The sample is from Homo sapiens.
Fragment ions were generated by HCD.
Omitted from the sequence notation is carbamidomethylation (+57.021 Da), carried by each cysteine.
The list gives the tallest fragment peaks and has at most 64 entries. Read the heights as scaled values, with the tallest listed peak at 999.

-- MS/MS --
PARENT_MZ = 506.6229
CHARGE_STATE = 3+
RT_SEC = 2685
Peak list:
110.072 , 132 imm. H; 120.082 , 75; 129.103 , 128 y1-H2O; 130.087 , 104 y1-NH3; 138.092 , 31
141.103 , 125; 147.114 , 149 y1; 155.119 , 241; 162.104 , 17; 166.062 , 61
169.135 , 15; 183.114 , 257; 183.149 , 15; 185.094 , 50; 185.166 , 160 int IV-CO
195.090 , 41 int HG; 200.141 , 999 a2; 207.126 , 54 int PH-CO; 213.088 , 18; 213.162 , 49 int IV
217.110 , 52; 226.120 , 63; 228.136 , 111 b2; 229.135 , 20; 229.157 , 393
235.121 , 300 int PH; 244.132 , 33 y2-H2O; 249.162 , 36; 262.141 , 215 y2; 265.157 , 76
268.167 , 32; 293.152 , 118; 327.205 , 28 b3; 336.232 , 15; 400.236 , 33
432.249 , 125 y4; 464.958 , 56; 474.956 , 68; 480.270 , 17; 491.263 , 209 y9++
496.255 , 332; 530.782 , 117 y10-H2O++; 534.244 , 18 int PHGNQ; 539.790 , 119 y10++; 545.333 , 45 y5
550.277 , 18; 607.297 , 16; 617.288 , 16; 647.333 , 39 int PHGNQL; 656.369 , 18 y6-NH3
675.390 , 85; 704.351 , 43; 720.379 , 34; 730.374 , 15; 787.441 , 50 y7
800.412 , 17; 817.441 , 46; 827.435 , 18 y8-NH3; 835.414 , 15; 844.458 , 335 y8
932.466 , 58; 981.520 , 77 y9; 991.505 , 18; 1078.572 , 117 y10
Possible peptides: {"NIVLPHGNQLGIDK": "high, 99%"}
Chemical formula: C67H112N20O20
Share of listed intensity explained: 59%
Source protein: Grainyhead-like protein 1 homolog (GRHL1, Q9NZI5)
Observed mass: 1516.847 Da